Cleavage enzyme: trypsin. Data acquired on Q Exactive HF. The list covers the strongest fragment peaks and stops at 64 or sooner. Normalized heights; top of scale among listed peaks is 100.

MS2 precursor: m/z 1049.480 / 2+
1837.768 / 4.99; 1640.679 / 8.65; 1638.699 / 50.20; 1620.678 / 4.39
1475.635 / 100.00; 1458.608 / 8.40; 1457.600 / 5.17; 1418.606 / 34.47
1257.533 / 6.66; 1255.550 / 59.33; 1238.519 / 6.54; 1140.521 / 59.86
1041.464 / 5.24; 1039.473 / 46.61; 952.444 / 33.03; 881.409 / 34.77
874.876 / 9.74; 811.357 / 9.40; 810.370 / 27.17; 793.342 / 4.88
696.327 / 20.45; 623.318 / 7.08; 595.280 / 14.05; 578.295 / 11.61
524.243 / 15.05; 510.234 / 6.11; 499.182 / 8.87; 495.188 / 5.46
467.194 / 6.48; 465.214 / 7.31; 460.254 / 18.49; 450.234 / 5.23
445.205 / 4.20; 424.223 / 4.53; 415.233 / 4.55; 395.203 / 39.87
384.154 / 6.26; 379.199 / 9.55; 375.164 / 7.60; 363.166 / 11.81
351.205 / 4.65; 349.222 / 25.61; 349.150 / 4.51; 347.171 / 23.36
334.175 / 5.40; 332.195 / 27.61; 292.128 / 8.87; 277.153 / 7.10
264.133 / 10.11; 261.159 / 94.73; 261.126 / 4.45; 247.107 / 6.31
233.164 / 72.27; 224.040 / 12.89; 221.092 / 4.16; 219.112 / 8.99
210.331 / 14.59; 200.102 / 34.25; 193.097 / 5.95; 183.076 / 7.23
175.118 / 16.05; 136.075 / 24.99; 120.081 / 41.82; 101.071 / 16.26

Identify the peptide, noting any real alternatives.
* LFAQYGYDTSAANTAEGYR, probability 99%

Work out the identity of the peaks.
imm(Q) (101.071) | imm(F) (120.081) | imm(Y) (136.075) | y1 (175.118) | YG-CO internal (193.097) | AQ internal (200.102) | FA internal (219.112) | YG internal (221.092) | a2 (233.164) | b2 (261.159) | QY-CO internal (264.133) | QY internal (292.128) | b3 (332.195) | FAQ internal (347.171) | QYG internal (349.150) | AQY internal (363.166) | YGY internal (384.154) | y3 (395.203) | b4 (460.254) | YGYD internal (499.182) | FAQY internal (510.234) | y4 (524.243) | y5 (595.280) | b5 (623.318) | y6 (696.327) | y7-NH3 (793.342) | y7 (810.370) | y16-H2O++ (874.876) | y8 (881.409) | y9 (952.444) | y10 (1039.473) | b9-H2O (1041.464) | y11 (1140.521) | y12-NH3 (1238.519) | y12 (1255.550) | y13 (1418.606) | y14-NH3 (1458.608) | y14 (1475.635) | y15-H2O (1620.678) | y15 (1638.699)

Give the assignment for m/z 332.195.
mz=332.195; ion=b3; description=the first 3 residues (LFA), charge 1+